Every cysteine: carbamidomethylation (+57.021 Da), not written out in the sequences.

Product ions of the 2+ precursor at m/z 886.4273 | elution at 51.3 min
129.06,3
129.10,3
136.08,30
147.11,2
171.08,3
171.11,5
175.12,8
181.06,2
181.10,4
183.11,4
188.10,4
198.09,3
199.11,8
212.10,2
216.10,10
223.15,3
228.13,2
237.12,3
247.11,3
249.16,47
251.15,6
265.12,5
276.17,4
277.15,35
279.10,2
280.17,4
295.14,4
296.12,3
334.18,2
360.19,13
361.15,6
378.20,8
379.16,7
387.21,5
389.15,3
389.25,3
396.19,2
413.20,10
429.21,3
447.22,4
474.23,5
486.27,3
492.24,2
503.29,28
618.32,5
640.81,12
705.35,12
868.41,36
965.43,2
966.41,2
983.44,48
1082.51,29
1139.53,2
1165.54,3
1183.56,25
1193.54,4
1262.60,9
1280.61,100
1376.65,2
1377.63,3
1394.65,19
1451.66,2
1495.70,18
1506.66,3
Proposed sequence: IYTNPTVDYSDNLTR, almost certain
Formula: C77H118N20O28 | Calculated monoisotopic mass: 1770.8424 Da | Precursor mass error: -1.4 ppm | Protein match: ATP-binding cassette sub-family B member 10, mitochondrial (ABCB10, Q9NRK6) | Protein positions: 199-213 | Protein's organism: Homo sapiens | Observed mass: 1770.840 Da | Order not shown by the fragments: I1-Y2
Fragment matches:
y11: 1280.61
y8: 983.44
a2: 249.16
y7: 868.41
b2: 277.15
imm Y: 136.08
y9: 1082.51
y4: 503.29
y10: 1183.56
y12: 1394.65
y13: 1495.70
b3-H2O: 360.19
y6: 705.35
y11^2+: 640.81
int. TN: 216.10
int. PTVD: 413.20
y11-H2O: 1262.60
y1: 175.12
int. PT: 199.11
b3: 378.20
int. YTN: 379.16
int. YTN-H2O: 361.15
y5: 618.32
int. YT: 265.12
int. PT-CO: 171.11
b4-H2O: 474.23
int. PT-H2O: 181.10
y2: 276.17
int. TN-CO: 188.10
y3: 389.25
int. YT-H2O: 247.11
y12-NH3: 1377.63
int. TN-H2O: 198.09
y10-H2O: 1165.54
y4-NH3: 486.27
int. YT-CO: 237.12
y8-NH3: 966.41
y12-H2O: 1376.65
int. DY: 279.10
y8-H2O: 965.43
int. NL: 228.13
int. NP: 212.10
b4: 492.24

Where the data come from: Organism: Homo sapiens. Recorded for this sample: clinical group: histologically normal; time: adult; material: B cells; extract: basic reversed-phase peptide fractionation; method: basic reversed-phase fractionation, LTQ Orbitrap Elite; fraction: 07. Fragmentation by HCD.